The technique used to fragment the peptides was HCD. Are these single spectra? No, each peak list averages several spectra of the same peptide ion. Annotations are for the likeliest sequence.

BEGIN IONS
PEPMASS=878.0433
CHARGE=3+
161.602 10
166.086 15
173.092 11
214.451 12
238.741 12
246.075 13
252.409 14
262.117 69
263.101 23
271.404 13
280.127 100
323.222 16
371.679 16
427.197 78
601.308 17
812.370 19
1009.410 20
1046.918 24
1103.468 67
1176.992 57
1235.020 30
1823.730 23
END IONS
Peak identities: y1+ = 166.086; internal-TA = 173.092; y2-H2O+ = 262.117; y2-NH3+ = 263.101; y2+ = 280.127; y3+ = 427.197; b18++ = 1046.918; b19++ = 1103.468; b20++ = 1176.992
Plausible peptides:
1. VTNM[Oxidation]DPADTATYYC[Carbamidomethyl]ARDMIFNF, probability 35%
2. VTNMDPADTATYYC[Carbamidomethyl]ARDM[Oxidation]IFNF, probability 20%